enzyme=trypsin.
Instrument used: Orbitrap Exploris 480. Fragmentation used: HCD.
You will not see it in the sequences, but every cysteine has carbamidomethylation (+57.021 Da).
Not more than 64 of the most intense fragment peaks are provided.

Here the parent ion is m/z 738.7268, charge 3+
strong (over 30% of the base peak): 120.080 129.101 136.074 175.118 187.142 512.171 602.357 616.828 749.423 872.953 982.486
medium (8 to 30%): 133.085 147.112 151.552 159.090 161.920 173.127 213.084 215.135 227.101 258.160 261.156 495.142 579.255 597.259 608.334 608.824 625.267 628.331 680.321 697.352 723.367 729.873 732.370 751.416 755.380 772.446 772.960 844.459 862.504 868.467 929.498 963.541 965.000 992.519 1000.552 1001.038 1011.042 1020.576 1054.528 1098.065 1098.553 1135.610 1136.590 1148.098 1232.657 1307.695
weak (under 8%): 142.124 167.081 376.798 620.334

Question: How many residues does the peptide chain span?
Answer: Peptide length = 20 residues.

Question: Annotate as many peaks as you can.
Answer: 175.12: y1 +R; 602.36: y6; 749.42: y7 +F; 862.50: y8 +L; 963.54: y9 +T; 1020.58: y10 +G; 1135.61: y11 +N[+0.9840]; 1232.66: y12 +P; 616.83: y12^2+; 965.00: y18^2+; 755.38: b6; 982.49: b8 +LN; 258.16: a2; 120.08: immonium F; 159.09: immonium W

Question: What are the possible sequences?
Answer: WVKPEDLNPN[+0.9840]GTLFGGSLLR, very strong, 99%

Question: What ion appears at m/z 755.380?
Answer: Assignment for m/z 755.380: b6, i.e. the first 6 residues (WVKPED), charge 1+.

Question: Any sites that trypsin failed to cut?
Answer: Zero.

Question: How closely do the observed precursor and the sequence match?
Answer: Theoretical m/z 738.7233; mass error +4.7 ppm.

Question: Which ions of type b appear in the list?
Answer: b6 and b8.